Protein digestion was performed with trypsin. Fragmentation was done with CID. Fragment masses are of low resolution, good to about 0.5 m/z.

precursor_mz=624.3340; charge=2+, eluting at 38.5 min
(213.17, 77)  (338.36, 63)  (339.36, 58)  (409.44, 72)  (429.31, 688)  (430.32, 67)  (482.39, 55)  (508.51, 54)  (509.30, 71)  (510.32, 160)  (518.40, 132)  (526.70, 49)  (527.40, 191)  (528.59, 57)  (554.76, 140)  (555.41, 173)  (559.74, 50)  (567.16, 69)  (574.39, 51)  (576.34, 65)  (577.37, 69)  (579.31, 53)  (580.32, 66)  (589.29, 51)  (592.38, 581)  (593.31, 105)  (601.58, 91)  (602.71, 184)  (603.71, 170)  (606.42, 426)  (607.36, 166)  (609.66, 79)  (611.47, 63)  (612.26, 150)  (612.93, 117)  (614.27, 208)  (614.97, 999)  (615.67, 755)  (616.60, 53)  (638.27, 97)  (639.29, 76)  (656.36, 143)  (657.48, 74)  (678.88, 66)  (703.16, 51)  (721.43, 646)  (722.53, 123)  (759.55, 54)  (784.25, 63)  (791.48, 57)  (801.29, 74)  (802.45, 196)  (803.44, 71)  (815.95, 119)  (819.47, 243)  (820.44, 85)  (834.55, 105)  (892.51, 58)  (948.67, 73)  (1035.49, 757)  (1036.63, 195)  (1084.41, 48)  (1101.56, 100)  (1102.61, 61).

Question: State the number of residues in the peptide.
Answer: Peptide length = 11 residues.

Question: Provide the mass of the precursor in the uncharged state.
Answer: 1246.653 Da, found by subtracting 1.00728 from the m/z and multiplying the difference by 2.

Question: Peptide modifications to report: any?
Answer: Negative.

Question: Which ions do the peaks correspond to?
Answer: 429.31 y(4); 592.38 y(5) +Y; 721.43 y(6) +E; 834.55 y(7) +L; 948.67 y(8) +N; 1035.49 y(9) +S; 518.40 y(9) 2+; 213.17 b(2) +VI; 527.40 b(5) +SNL; 656.36 b(6) +E; 819.47 b(7) +Y; 1101.56 b(10) +PGQ; 574.39 y(5)-H2O; 510.32 b(5)-NH3; 802.45 b(7)-NH3; 791.48 a(7); 614.97 precursor-H2O 2+; 430.32 y(4) isotope; 528.59 b(5) isotope; 593.31 y(5) isotope; 657.48 b(6) isotope; 722.53 y(6) isotope; 803.44 b(7)-NH3 isotope; 820.44 b(7) isotope; 1036.63 y(9) isotope; 1102.61 b(10) isotope

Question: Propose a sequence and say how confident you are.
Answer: VISNLEYPGQK (confidence 99%)

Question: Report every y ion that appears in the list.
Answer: y4, y5, y6, y7, y8 and y9.

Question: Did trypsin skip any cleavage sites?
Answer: No missed sites.

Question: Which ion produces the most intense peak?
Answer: Identity of m/z 614.97: precursor-H2O 2+ - the whole peptide after loss of water.